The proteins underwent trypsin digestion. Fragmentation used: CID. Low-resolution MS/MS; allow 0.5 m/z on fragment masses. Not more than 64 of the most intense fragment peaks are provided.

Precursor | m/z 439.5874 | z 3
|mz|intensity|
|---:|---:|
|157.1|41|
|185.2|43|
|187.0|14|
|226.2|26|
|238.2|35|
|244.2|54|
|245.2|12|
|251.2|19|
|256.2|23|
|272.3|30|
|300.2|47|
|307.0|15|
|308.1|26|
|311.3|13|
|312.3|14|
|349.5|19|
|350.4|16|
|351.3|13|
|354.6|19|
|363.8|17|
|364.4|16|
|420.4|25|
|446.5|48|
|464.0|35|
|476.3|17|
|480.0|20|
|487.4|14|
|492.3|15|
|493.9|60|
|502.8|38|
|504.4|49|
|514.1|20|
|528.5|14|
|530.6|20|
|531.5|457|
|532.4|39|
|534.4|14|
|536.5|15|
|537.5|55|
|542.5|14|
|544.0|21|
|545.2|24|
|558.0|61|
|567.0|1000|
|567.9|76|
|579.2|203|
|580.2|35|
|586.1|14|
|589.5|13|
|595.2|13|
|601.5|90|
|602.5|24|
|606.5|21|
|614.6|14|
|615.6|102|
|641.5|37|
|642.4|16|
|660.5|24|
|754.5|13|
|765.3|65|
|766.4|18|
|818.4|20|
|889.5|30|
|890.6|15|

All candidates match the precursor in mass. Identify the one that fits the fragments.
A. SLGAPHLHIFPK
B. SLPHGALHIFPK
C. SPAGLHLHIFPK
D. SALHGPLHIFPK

SPAGLHLHIFPK, listed as C. How many b and y ions does each candidate match? 10 for A, 9 for B, 14 for C and 10 for D.

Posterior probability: 0.99
Peaks accounted for: y2 = 244.2; y4 = 504.4; y5 = 641.5; y7++ = 446.5; y8++ = 502.8; y9++ = 531.5; y10++ = 567.0; y11++ = 615.6; b2 = 185.2; b3 = 256.2; b9++ = 464.0; b10++ = 537.5; y2-H2O = 226.2; b3-H2O = 238.2; y5 M+1 = 642.4